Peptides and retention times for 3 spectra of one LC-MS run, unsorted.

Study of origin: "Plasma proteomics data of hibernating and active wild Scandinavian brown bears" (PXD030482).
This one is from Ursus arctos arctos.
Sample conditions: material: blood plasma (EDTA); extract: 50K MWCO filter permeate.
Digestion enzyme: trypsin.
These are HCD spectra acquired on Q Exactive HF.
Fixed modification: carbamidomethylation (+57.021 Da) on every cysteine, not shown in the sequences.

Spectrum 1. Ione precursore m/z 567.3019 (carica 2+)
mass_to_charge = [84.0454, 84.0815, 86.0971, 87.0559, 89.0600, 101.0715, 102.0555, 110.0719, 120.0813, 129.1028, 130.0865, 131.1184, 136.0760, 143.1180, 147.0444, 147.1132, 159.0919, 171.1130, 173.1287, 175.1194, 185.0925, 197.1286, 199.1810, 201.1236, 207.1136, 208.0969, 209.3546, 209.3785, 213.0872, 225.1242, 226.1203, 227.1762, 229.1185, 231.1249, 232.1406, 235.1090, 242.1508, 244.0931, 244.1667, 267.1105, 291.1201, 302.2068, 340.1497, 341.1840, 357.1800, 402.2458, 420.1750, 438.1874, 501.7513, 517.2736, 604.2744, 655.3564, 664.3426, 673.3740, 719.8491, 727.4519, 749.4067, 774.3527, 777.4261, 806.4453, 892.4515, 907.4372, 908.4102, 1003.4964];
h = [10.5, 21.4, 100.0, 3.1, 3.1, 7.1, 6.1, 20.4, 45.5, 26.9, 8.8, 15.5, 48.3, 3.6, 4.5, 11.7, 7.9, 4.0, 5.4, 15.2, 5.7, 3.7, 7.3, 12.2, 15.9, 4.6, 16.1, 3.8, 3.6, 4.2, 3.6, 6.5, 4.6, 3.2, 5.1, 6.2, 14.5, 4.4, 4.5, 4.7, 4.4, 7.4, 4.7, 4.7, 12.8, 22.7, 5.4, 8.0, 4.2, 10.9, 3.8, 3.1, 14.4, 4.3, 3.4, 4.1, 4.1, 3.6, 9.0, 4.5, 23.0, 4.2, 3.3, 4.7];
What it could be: {"LQDIFN(+0.98)NLR": "98%"}
What each peak is:
175.1194: y(1)
402.2458: y(3)
517.2736: y(4)
664.3426: y(5)
777.4261: y(6)
892.4515: y(7)
242.1508: b(2)
357.1800: b(3)
1003.4964: y(8)-NH3
501.7513: y(8)-H2O²⁺
225.1242: b(2)-NH3
340.1497: b(3)-NH3
201.1236: int(DI-CO)
229.1185: int(DI)
244.0931: int(QD)
84.0454: Imm-Q-NH3
86.0971: Imm-L/I
87.0559: Imm-N
101.0715: Imm-Q
120.0813: Imm-F
Retention time: 30.8 min

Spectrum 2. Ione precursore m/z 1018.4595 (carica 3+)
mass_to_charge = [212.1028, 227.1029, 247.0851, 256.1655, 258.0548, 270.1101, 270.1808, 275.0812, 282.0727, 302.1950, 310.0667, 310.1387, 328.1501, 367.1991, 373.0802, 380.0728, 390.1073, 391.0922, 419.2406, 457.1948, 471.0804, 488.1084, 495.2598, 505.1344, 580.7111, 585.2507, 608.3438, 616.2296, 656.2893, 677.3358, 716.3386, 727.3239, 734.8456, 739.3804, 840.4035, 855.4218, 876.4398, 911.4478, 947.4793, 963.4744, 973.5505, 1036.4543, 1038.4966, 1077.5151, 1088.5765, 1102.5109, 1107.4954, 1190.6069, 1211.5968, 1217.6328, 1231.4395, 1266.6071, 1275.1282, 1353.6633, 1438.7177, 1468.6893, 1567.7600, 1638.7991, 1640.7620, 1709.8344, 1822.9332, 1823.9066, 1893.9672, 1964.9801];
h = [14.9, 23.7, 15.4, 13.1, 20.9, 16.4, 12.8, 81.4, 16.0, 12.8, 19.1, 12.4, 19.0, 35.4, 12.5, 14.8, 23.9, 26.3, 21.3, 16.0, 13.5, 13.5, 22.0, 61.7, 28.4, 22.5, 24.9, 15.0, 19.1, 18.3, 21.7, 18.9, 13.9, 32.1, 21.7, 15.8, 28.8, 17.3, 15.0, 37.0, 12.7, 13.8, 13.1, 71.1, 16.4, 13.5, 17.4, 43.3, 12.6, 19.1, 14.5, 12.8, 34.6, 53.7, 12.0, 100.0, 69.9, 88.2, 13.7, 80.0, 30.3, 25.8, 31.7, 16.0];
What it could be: {"NCDDPETEQAALAAVDYINSHMLQGYK": "99%"}
What each peak is:
367.1991: y(3)
495.2598: y(4)
608.3438: y(5)
739.3804: y(6)
876.4398: y(7)
963.4744: y(8)
1077.5151: y(9)
1190.6069: y(10)
1353.6633: y(11)
677.3358: y(11)²⁺
1468.6893: y(12)
734.8456: y(12)²⁺
1567.7600: y(13)
1638.7991: y(14)
1709.8344: y(15)
855.4218: y(15)²⁺
1822.9332: y(16)
1893.9672: y(17)
947.4793: y(17)²⁺
1964.9801: y(18)
1275.1282: y(23)²⁺
275.0812: b(2)
390.1073: b(3)
505.1344: b(4)
1231.4395: b(11)
1266.6071: y(23)-NH3²⁺
258.0548: b(2)-NH3
373.0802: b(3)-NH3
488.1084: b(4)-NH3
247.0851: a(2)
227.1029: int(PE)
256.1655: int(AAL)
310.1387: int(PET-H2O)
328.1501: int(PET)
391.0922: int(CDD)
457.1948: int(PETE)
585.2507: int(PETEQ)
656.2893: int(PETEQA)
Retention time: 39.9 min

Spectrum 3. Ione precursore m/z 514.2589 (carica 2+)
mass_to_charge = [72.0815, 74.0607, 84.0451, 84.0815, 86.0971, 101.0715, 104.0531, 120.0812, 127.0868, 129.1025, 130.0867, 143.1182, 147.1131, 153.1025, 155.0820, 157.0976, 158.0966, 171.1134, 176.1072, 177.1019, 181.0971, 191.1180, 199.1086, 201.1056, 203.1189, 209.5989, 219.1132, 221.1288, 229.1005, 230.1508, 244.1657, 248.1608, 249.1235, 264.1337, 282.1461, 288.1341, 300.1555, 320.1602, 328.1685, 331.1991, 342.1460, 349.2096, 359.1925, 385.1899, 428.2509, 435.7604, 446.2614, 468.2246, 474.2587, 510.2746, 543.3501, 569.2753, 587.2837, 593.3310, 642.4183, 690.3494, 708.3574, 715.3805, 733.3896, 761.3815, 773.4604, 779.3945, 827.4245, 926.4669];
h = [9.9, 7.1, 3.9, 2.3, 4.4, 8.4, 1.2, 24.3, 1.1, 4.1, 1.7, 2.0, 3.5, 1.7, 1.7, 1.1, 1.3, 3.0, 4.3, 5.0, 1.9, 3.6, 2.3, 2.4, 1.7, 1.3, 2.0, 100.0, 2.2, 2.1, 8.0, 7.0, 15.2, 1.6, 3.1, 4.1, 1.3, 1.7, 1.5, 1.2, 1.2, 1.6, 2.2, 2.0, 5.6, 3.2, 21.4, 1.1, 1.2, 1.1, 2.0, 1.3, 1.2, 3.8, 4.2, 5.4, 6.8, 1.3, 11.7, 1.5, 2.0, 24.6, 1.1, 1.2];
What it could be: {"TFAS(+27.99)FPTTK": "90%"}
What each peak is:
147.1131: y(1)
248.1608: y(2)
349.2096: y(3)
446.2614: y(4)
593.3310: y(5)
708.3574: y(6)
779.3945: y(7)
926.4669: y(8)
249.1235: b(2)
320.1602: b(3)
129.1025: y(1)-H2O
130.0867: y(1)-NH3
230.1508: y(2)-H2O
331.1991: y(3)-H2O
428.2509: y(4)-H2O
690.3494: y(6)-H2O
761.3815: y(7)-H2O
74.0607: a(1)
221.1288: a(2)
171.1134: int(PT-CO)
181.0971: int(PT-H2O)
191.1180: int(FA-CO)
199.1086: int(PT)
219.1132: int(FA)
282.1461: int(PTT-H2O)
300.1555: int(PTT)
84.0815: Imm-K-NH3
120.0812: Imm-F
Retention time: 26.4 min